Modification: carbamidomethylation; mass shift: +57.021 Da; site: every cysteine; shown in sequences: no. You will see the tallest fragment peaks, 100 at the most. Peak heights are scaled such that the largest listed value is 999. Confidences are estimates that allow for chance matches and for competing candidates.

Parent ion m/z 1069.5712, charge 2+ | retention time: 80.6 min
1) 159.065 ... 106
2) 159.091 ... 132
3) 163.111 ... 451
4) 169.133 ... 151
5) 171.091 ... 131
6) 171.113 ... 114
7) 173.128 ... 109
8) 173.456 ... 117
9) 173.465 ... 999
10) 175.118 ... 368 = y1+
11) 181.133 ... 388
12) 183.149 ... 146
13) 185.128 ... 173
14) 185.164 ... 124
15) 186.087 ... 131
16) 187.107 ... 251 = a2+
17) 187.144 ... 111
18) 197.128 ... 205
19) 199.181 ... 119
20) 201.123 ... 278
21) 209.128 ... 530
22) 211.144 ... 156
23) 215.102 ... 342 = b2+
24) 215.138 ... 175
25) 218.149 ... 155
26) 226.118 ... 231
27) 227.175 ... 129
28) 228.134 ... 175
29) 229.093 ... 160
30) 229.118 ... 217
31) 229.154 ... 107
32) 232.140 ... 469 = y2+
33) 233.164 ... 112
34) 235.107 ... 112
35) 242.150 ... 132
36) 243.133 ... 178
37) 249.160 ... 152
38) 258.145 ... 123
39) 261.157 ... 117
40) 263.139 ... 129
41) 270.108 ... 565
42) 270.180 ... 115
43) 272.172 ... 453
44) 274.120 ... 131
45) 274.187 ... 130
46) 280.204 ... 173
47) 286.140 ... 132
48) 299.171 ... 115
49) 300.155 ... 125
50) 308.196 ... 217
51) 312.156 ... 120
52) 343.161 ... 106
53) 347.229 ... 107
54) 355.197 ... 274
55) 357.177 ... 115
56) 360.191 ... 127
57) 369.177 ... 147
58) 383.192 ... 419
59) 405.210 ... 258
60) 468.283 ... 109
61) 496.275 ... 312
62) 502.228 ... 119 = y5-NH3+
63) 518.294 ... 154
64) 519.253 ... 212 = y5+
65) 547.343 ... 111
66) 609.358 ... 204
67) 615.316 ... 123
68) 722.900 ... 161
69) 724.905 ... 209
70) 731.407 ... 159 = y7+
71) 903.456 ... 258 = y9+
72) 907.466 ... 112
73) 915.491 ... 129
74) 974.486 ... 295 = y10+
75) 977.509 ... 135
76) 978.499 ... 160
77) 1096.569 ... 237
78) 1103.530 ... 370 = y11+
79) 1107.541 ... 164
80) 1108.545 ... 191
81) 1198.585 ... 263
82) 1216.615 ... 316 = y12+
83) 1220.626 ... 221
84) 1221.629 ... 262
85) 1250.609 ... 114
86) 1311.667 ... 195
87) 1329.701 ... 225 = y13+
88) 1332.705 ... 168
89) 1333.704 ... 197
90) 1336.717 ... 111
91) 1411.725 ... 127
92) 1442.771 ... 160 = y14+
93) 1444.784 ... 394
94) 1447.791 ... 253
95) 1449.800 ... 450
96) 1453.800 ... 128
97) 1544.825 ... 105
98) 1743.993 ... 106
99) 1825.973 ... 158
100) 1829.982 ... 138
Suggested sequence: DVVPGDILLLEAGDLVTADGR 98%
Chemical formula: C93H156N24O33; Error: +0.6 ppm; Explained intensity: 17%; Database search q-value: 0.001; Precursor neutral mass: 2137.128 Da; Stretches of unproven order: D1-V2, V3-I7, G13-D14, L15-V16, T17-D19

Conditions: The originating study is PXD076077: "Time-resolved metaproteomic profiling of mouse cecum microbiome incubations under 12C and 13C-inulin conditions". Protein cleavage by trypsin. Fragmentation was carried out by HCD, with Orbitrap Fusion as the instrument.